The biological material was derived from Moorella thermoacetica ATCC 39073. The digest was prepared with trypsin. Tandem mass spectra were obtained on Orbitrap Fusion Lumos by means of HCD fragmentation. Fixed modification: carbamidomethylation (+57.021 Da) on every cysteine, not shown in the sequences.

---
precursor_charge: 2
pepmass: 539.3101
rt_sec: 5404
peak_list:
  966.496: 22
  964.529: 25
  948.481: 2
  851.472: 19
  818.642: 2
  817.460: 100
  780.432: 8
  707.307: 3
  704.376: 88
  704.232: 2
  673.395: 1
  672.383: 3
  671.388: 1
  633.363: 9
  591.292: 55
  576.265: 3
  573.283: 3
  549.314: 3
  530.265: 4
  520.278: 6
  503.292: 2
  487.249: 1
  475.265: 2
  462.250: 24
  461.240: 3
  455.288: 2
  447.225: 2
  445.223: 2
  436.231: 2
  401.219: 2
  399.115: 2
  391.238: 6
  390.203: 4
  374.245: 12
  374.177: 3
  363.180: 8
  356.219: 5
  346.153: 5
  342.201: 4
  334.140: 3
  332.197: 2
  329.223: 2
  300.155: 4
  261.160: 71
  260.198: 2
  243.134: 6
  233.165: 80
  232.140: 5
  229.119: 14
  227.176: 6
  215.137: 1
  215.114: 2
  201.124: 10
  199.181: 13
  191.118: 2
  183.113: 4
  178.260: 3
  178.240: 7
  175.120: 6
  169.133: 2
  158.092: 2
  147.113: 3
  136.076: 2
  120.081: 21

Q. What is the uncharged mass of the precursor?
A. The value is 1076.606 Da, the product of (m/z − 1.00728) and 2.

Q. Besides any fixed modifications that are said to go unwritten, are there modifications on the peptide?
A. No, none to report.

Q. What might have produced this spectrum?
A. IFIIEVMGR [very strong, 99%]

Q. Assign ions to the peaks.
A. {"175.120": "y1", "232.140": "y2", "363.180": "y3", "462.250": "y4", "591.292": "y5", "704.376": "y6", "817.460": "y7", "964.529": "y8", "261.160": "b2", "374.245": "b3", "158.092": "y1-NH3", "215.114": "y2-NH3", "346.153": "y3-NH3", "445.223": "y4-NH3", "573.283": "y5-H2O", "233.165": "a2", "199.181": "internal-II-CO", "215.137": "internal-IE-CO", "227.176": "internal-II", "243.134": "internal-IE", "342.201": "internal-IEV", "356.219": "internal-IIE", "455.288": "internal-IIEV", "120.081": "immonium F"}
Probable second peptide in the scan: IDAFLEMIK (2+, m/z 540.29): y1 147.113, b2 229.119, y2 260.198, b3 300.155, y3 391.238, b4 447.225, y4 520.278, y5 633.363, y6 780.432, y7 851.472, y8 966.496